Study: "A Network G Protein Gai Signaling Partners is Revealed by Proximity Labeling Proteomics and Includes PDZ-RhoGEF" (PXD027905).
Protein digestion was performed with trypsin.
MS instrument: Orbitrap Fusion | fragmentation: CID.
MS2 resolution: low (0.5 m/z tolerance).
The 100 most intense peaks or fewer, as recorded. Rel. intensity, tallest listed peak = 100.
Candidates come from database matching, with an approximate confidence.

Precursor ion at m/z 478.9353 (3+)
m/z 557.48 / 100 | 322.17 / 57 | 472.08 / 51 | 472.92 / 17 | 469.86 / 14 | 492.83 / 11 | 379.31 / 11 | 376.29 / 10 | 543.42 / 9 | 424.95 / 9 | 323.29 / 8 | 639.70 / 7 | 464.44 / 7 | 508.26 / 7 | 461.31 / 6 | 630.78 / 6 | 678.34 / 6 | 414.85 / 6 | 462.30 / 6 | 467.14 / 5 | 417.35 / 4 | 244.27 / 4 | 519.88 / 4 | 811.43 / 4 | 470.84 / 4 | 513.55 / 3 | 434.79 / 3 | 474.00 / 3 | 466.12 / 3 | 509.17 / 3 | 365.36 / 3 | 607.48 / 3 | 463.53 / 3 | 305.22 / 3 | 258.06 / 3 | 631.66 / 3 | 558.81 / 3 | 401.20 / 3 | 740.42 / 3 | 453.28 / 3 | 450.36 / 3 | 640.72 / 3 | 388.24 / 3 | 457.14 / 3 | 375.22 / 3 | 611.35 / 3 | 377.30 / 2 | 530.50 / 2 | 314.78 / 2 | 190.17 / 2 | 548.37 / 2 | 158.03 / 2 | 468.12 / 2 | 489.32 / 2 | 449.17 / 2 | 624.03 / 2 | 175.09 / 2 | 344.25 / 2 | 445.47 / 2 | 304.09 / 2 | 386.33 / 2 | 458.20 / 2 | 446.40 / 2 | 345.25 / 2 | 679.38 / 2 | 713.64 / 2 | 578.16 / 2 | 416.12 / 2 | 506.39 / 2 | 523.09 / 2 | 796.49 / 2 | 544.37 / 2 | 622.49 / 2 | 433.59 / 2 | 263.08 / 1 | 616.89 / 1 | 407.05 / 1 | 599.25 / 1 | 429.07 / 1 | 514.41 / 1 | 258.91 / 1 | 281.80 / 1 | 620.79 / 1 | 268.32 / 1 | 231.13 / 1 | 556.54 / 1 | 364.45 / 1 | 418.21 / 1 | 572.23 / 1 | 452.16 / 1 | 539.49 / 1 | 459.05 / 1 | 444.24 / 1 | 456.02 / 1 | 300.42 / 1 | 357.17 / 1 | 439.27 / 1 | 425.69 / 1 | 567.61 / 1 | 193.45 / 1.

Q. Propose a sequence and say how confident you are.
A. {"(tmt)-RELEAVGEFR": "99%"}

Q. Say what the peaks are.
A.
mz,ion
322.17,y2+
379.31,b4++
492.83,b7++
508.26,y4+
509.17,y4+ 13C
557.48,b8++
678.34,y6+
679.38,y6+ 13C
740.42,b4-NH3+

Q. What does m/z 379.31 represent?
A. The ion at m/z 379.31 is b4++, corresponding to the first 4 residues (RELE), charge 2+.

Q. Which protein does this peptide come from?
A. Synaptojanin-2 (SYNJ2, O15056), residues 1079 to 1088.